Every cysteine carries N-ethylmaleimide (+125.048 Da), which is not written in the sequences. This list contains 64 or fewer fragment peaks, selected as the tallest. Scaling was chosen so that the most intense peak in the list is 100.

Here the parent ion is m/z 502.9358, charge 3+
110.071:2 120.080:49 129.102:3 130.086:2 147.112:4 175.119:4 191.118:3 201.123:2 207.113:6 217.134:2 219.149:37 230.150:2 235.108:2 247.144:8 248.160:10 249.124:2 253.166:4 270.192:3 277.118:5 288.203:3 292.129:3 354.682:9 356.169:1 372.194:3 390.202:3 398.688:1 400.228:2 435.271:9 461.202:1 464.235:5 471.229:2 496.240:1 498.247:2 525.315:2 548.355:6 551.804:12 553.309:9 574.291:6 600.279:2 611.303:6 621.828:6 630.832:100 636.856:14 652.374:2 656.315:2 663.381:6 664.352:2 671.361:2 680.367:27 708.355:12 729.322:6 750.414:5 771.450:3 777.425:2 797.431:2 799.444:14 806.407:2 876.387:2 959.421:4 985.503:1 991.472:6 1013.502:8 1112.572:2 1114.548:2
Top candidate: FVLRPGEPFSETK
Chance of being right: 0.99
Also possible: none
Mods: none
Chemical formula: C70H107N17O20
Calculated monoisotopic mass: 1505.7878 Da
Mass error: -1.5 ppm
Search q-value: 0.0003
Stretches of unproven order: P5-E7, S10-E11
Peak assignments:
| m/z | ion |
|---|---|
| 120.080 | imm. F |
| 129.102 | y1-H2O+ |
| 130.086 | y1-NH3+ |
| 147.112 | y1+ |
| 207.113 | int FS-CO |
| 219.149 | a2+ |
| 230.150 | y2-H2O+ |
| 235.108 | int FS |
| 247.144 | b2+ |
| 248.160 | y2+ |
| 270.192 | int LR |
| 354.682 | y6++ |
| 400.228 | b7++ |
| 461.202 | int EPFS |
| 464.235 | y4+ |
| 496.240 | y9++ |
| 574.291 | y10++ |
| 611.303 | y5+ |
| 621.828 | y11-H2O++ |
| 630.832 | y11++ |
| 671.361 | y12-H2O++ |
| 680.367 | y12++ |
| 708.355 | y6+ |
| 771.450 | a7+ |
| 799.444 | b7+ |
| 991.472 | y9+ |

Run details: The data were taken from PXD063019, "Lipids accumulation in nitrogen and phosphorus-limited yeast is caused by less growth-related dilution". Organisms in this study: Yarrowia lipolytica and Rhodotorula toruloides. Sample details: strain: IFO0880; material: cells; method: label-free data-dependent acquisition, Orbitrap Fusion Lumos. Protein cleavage by trypsin. Tandem mass spectra were obtained by HCD.